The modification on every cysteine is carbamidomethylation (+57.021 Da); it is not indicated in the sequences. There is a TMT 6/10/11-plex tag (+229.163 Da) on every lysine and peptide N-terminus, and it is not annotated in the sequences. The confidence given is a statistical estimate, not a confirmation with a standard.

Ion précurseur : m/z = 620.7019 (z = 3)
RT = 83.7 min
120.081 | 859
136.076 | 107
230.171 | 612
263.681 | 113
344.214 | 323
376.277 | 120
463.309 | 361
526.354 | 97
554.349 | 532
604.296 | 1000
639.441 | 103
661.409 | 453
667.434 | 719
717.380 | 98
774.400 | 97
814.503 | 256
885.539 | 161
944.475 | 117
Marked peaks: y1 +K (376.277), y2 +S (463.309), y4 +PT (661.409), b1 +N (344.214), b3 +PI (554.349), b4 +I (667.434), b5 +F (814.503), b6 +A (885.539), a3 (526.354), a4 (639.441), imm(F) (120.081), whole tag (230.171)
Peptide: NPIIFALSNPTSK [99%]
Modified residues: only the fixed ones
Molecular formula: C80[13C]8H144N18[15N]2O23
Precursor error: -4.5 ppm
From protein: Malic enzyme (me1, A7MC82)
Position in protein: 403-415
Observed mass: 1859.084 Da
Order not fixed by the main ion series: P2-I3, L7-N9, P10-T11

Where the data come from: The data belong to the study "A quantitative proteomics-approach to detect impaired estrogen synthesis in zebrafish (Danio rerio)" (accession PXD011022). Sample from Danio rerio. Sample conditions: material: liver; time: 21 days exposure. Cleavage enzyme: trypsin. These spectra were measured on Q Exactive.